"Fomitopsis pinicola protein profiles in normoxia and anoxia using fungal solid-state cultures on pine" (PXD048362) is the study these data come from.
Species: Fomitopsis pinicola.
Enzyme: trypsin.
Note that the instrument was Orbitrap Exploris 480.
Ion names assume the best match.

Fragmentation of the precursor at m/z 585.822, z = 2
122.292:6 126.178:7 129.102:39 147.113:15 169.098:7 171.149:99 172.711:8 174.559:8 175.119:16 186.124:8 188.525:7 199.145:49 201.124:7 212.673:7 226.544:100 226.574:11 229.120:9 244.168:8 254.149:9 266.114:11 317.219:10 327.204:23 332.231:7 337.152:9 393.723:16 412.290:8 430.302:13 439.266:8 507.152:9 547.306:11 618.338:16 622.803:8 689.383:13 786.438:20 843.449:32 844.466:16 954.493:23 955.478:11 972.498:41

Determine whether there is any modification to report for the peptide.
No, none.

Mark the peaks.
147.113,y1 +K
547.306,y5
618.338,y6 +A
689.383,y7 +A
786.438,y8 +P
393.723,y8++
843.449,y9 +G
972.498,y10 +E
199.145,b2 +VV
129.102,y1-H2O
201.124,y2-NH3
954.493,y10-H2O
955.478,y10-NH3
171.149,a2
169.098,int. PA
229.120,int. VE

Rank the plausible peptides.
VVEGPAADTLAK
Estimated confidence: 99%

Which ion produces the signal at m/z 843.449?
The identity of the m/z 843.449 peak is y9: the last 9 residues (GPAADTLAK), charge 1+.

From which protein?
O-methyltransferase family 3 protein (FOMPIDRAFT_1021124, S8FY16, Fomitopsis schrenkii), residues 127 to 138.

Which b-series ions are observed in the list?
b2.